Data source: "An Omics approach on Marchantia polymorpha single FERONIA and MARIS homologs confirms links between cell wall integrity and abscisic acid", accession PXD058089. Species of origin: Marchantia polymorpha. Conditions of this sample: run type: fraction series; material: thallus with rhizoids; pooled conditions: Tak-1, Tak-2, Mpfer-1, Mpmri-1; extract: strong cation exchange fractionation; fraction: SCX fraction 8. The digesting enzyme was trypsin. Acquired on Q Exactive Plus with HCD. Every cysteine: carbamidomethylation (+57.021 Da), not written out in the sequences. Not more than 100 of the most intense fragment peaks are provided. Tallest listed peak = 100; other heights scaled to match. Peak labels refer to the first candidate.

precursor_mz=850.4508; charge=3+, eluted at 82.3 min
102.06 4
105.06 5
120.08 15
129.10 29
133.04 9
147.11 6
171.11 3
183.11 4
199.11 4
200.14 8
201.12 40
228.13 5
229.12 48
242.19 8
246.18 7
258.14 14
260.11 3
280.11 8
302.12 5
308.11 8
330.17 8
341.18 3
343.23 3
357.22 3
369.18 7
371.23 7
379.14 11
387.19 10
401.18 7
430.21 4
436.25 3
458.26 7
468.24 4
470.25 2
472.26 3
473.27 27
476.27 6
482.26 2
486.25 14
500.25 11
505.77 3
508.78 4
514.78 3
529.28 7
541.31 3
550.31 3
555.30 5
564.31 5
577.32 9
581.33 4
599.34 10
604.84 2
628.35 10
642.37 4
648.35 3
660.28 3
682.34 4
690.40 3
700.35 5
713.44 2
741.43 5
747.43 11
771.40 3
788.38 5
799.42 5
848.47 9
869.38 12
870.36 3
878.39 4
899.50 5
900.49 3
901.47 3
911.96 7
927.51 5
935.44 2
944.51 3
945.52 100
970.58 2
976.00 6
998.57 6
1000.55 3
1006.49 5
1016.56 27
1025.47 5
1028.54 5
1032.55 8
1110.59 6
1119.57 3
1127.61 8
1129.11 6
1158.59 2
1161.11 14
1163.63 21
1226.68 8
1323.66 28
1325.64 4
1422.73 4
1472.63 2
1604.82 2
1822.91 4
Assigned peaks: y1 +K at 147.11; y2 +V at 246.18; y4 +TE at 476.27; y5 +T at 577.32; y6 +L at 690.40; y7 +G at 747.43; y8 +T at 848.47; y9 +P at 945.52; y9^2+ at 473.27; y10 +A at 1016.56; y10^2+ at 508.78; y11 +F at 1163.63; y12 +C at 1323.66; y13 +V at 1422.73; y17 at 1822.91; y17^2+ at 911.96; y18^2+ +K at 976.00; y19^2+ +I at 1032.55; y21^2+ +GV at 1110.59; y22^2+ +T at 1161.11; b2 +VE at 229.12; b3 +T at 330.17; b4 +G at 387.19; b5 +V at 486.25; b6 +I at 599.34; b10 at 1028.54; b10^2+ at 514.78; b11 +V at 1127.61; b11^2+ at 564.31; b12 +V at 1226.68; b15 +CFA at 1604.82; y1-18 at 129.10; y3-18 at 357.22; y4-18 at 458.26; y9-18 at 927.51; b4-18 at 369.18; b5-18 at 468.24; b6-18 at 581.33; b10-18^2+ at 505.77; b11-18^2+ at 555.30; b12-18^2+ at 604.84; a2 at 201.12; a10 at 1000.55; int. GL at 171.11; int. PT at 199.11; int. IK at 242.19; int. TGV at 258.14; int. VC at 260.11; int. CF-28 at 280.11; int. PGM[Oxidation] at 302.12; int. CF at 308.11; int. TGVI at 371.23; int. CFA at 379.14; int. PGM[Oxidation]V at 401.18; int. KPGM[Oxidation] at 430.21; int. PGM[Oxidation]VV at 500.25; int. PGM[Oxidation]VVC at 660.28; imm(E) at 102.06; imm(F) at 120.08; imm(C(cam)) at 133.04
Interpretation: VETGVIKPGM[Oxidation]VVCFAPTGLTTEVK
Confidence in the match: confident, 99%
Could also be: none in contention
Modifications: oxidation on M10; Elemental formula: C113H189N27O35S2; Mass error: +1.0 ppm; Backbone bonds with an ion: 19 of 23; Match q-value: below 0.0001